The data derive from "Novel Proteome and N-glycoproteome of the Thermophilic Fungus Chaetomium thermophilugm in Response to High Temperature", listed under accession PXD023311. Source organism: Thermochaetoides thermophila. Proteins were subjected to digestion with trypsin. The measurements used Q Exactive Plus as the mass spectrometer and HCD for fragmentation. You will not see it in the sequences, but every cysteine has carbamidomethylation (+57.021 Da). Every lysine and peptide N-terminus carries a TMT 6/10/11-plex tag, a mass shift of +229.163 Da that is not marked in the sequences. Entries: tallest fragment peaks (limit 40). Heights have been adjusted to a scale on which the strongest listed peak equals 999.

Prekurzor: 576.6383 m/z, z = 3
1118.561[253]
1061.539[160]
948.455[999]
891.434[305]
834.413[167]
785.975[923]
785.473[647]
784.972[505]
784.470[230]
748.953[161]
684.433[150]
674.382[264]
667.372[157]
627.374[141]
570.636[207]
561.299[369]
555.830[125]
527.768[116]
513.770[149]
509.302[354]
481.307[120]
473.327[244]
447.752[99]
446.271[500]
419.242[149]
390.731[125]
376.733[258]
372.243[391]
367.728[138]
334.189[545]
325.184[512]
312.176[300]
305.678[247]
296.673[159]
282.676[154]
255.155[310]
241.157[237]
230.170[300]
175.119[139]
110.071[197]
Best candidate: AAHTGLGGCIDGTLR (prob. 0.99)
Formula: C69[13C]4H123N22[15N]O23S
Calculated mass: 1726.8987 Da
Explained intensity: 62%
Cleavages seen: 11 of 14
Neutral mass: 1726.893 Da
Residues the ladder does not order: A1-A2, G12-L14
Annotation:
- 948.455: y9
- 334.189: b5^2+
- 325.184: b5-H2O^2+
- 446.271: y4
- 372.243: b2
- 561.299: y5
- 509.302: b3
- 255.155: b3^2+
- 891.434: y8
- 230.170: cleaved tag
- 674.382: y6
- 1118.561: y11
- 305.678: b4^2+
- 570.636: p-H2O^3+
- 110.071: imm. H
- 834.413: y7
- 1061.539: y10
- 296.673: b4-H2O^2+
- 667.372: b5
- 419.242: b7^2+
- 175.119: y1
- 390.731: b6^2+
- 481.307: a3
- 527.768: b9^2+
- 447.752: b8^2+